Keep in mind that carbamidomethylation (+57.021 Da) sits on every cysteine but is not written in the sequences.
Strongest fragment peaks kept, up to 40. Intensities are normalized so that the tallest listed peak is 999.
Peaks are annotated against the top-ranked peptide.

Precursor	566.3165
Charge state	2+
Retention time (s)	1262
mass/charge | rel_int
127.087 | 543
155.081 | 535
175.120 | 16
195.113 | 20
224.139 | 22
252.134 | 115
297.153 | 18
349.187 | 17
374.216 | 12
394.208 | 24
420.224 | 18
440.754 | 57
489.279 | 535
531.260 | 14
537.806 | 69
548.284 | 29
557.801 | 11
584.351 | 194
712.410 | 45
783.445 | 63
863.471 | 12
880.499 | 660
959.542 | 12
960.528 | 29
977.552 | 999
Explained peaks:
mz,ion
175.120,y1+
374.216,y3+
584.351,y5+
712.410,y6+
783.445,y7+
880.499,y8+
440.754,y8++
977.552,y9+
489.279,y9++
537.806,y10++
155.081,b2+
252.134,b3+
349.187,b4+
420.224,b5+
548.284,b6+
863.471,y8-NH3+
960.528,y9-NH3+
531.260,b6-NH3+
127.087,a2+
224.139,a3+
557.801,precursor-NH3++
195.113,int. PP
297.153,int. PAQ
394.208,int. PPAQ
Putative peptide: GPPPAQPLAQR 99%
PTMs: none
Theoretical neutral mass: 1130.6196 Da
Precursor error: -1.1 ppm
Share of listed intensity explained: 100%
Observed mass: 1130.618 Da

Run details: The sample: run type: standard. MS/MS fragmentation: HCD. Origin: chemical peptide synthesis.